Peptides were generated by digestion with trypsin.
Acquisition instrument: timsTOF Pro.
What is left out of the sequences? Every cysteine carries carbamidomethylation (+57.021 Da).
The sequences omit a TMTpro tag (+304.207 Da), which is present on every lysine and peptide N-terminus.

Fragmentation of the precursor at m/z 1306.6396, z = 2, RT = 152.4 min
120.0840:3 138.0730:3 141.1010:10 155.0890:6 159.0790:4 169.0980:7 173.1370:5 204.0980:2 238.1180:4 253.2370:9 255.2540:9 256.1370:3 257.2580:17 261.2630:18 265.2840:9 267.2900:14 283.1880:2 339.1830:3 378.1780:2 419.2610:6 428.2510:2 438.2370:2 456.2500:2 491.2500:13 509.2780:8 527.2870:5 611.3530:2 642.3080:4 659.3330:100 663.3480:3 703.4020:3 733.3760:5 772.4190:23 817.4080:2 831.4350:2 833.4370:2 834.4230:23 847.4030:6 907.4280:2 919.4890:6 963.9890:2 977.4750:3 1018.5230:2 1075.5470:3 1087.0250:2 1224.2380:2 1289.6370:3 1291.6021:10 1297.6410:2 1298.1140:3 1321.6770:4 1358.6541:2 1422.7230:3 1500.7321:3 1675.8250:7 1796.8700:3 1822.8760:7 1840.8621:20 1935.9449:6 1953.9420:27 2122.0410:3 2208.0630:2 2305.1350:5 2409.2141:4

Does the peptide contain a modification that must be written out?
The answer is no.

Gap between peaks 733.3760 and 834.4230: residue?
A residue mass of 101.0477, that of threonine (T), matches the observed gap of 101.0470.

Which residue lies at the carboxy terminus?
N, that is, asparagine.

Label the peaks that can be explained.
PA-28 internal: 141.1010
PA internal: 169.0980
y2: 204.0980
b1: 419.2610
y5: 491.2500
TFFL internal: 509.2780
y7-17: 642.3080
y7: 659.3330
PGTFFL internal: 663.3480
b4: 733.3760
y8: 772.4190
b5-17: 817.4080
b5: 834.4230
y9: 919.4890
b7: 1018.5230
b8: 1075.5470
b10: 1291.6021
precursor-18(2+): 1297.6410
precursor-17(2+): 1298.1140
y13: 1321.6770
y14: 1422.7230
b15-18: 1822.8760
b15: 1840.8621
b16-18: 1935.9449
b16: 1953.9420
b18: 2122.0410
b20-17: 2305.1350
b21: 2409.2141

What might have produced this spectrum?
NQGETPSGDTPGTFFLPASLSAN
Certainty: firm

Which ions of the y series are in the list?
y2, y5, y7, y8, y9, y13 and y14.

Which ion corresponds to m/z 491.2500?
Ion y5 is the peak at m/z 491.2500: the last 5 residues (SLSAN), charge 1+.

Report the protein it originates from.
Cyclosome subunit 8 (I79_009149, G3HEZ7), residues 629 to 651; it is shared, with other genes numbering 2.

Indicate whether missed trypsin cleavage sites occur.
There are none.